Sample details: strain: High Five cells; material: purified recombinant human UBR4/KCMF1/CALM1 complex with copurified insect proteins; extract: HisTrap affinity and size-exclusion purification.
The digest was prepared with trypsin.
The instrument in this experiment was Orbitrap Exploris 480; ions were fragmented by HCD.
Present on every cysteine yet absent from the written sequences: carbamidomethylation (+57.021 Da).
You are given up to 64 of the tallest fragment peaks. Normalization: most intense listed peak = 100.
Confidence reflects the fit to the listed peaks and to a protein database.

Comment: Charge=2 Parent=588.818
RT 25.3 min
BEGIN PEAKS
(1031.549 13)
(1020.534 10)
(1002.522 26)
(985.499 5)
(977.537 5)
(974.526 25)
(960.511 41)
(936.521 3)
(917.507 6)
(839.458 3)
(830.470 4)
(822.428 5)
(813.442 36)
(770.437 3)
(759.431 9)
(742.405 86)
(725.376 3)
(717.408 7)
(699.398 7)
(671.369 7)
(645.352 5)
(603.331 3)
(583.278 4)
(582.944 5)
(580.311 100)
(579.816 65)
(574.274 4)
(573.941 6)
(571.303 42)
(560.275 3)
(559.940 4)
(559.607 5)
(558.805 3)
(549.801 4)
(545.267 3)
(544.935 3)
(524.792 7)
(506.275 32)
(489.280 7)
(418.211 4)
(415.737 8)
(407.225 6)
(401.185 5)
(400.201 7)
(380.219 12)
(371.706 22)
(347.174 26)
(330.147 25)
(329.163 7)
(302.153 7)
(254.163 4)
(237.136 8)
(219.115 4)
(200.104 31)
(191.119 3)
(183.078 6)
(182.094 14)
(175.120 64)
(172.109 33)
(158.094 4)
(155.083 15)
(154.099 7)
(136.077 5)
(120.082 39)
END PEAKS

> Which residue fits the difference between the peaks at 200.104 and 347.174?
The gap equals 147.070 and corresponds to phenylalanine (F), which has a residue mass of 147.068.

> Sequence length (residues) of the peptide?
The peptide is 10 residues long.

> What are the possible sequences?
QAFAPRPAYR (prob. 99%)

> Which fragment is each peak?
mz,ion
175.120,y_1
506.275,y_4
759.431,y_6
380.219,y_6++
830.470,y_7
415.737,y_7++
977.537,y_8
524.792,y_9++
200.104,b_2
347.174,b_3
418.211,b_4
671.369,b_6
839.458,b_8
1002.522,b_9
158.094,y_1-NH3
645.352,y_5-NH3
742.405,y_6-NH3
371.706,y_6-NH3++
813.442,y_7-NH3
407.225,y_7-NH3++
960.511,y_8-NH3
1031.549,y_9-NH3
182.094,b_2-H2O
183.078,b_2-NH3
329.163,b_3-H2O
330.147,b_3-NH3
400.201,b_4-H2O
401.185,b_4-NH3
822.428,b_8-NH3
985.499,b_9-NH3
172.109,a_2
974.526,a_9
579.816,p-H2O++
580.311,p-NH3++
191.119,AF-CO internal
219.115,AF internal
254.163,PR internal
120.082,Imm-F
136.077,Imm-Y

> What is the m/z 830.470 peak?
Identity of m/z 830.470: y_7 - the last 7 residues (APRPAYR), charge 1+.

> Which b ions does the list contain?
b2, b3, b4, b6, b8 and b9.